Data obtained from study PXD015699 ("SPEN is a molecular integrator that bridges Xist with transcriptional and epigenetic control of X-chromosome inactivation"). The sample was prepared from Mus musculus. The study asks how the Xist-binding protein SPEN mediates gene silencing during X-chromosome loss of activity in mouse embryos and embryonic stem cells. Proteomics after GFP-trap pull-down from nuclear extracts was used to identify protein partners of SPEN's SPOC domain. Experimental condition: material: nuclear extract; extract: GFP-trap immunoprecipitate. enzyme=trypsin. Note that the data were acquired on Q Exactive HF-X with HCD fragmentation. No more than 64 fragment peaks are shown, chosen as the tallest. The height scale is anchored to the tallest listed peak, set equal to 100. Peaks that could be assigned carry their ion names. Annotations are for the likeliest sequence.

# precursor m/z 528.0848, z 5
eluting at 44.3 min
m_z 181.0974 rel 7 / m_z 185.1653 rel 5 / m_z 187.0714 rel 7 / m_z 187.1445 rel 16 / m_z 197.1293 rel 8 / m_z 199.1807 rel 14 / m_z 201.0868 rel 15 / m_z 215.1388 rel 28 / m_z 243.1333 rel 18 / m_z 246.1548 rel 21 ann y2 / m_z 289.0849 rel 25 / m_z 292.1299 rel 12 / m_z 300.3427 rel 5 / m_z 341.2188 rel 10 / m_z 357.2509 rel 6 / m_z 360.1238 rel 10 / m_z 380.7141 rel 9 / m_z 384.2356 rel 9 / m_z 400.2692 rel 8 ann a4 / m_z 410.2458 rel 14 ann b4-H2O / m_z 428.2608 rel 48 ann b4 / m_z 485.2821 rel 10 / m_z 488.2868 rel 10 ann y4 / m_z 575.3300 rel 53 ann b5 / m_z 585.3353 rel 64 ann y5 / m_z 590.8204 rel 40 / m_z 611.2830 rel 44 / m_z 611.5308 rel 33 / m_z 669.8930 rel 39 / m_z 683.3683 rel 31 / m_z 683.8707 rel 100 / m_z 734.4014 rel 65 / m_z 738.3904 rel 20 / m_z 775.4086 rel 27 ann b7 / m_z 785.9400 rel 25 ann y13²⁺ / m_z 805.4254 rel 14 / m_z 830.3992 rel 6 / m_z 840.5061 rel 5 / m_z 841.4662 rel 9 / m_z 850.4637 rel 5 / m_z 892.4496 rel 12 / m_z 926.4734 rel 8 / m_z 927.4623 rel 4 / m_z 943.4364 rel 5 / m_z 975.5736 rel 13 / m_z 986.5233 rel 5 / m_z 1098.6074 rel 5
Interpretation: RLGTFAEYQASWKEQKKPLEAR
P(correct): 0.90
PTMs: none
Calculated mass: 2635.3871 Da
Bond coverage: 7 of 21
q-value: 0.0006
Protein's organism: Mus musculus
Observed mass: 2635.388 Da
Stretches of unproven order: R1-T4, A6-E7, Y8-Q9, A10-K17, L19-E20, A21-R22